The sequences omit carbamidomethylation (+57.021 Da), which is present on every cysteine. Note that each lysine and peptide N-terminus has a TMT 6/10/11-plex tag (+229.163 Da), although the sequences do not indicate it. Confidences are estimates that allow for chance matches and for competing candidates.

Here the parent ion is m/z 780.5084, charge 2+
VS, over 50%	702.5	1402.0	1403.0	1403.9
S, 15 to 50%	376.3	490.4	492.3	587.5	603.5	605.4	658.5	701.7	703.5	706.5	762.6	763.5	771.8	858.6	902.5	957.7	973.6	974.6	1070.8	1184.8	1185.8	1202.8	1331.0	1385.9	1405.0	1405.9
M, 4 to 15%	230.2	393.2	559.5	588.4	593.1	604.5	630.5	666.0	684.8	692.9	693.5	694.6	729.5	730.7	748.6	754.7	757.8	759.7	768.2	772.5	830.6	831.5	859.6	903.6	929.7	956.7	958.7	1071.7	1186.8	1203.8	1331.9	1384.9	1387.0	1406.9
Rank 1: KAAEVLNK
Estimated probability: 99%
Precursor error: +0.5 ppm
Explained intensity: 54%
Bonds covered: 7 of 7
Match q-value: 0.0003
Organism: Homo sapiens
Neutral mass: 1559.002 Da
Marked peaks:
376.3: y1
490.4: y2
559.5: a1
587.5: b1
588.4: b1 M+1
593.1: b7^2
603.5: y3
604.5: y3 M+1
630.5: a2
658.5: b2
701.7: a3
702.5: y4
703.5: y4 M+1
729.5: b3
730.7: b3 M+1
771.8: p-H2O^2
830.6: a4
831.5: y5
858.6: b4
859.6: b4 M+1
902.5: y6
903.6: y6 M+1
929.7: a5
956.7: y7-NH3
957.7: b5
958.7: b5 M+1
973.6: y7
974.6: y7 M+1
1070.8: b6
1071.7: b6 M+1
1184.8: b7
1185.8: b7 M+1

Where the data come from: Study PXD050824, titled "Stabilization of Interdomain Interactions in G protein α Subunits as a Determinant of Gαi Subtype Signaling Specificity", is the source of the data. The sample is from Homo sapiens. The sample was digested using trypsin. Instrument and fragmentation method: Orbitrap Fusion, CID. Fragment masses are of low resolution, good to about 0.5 m/z.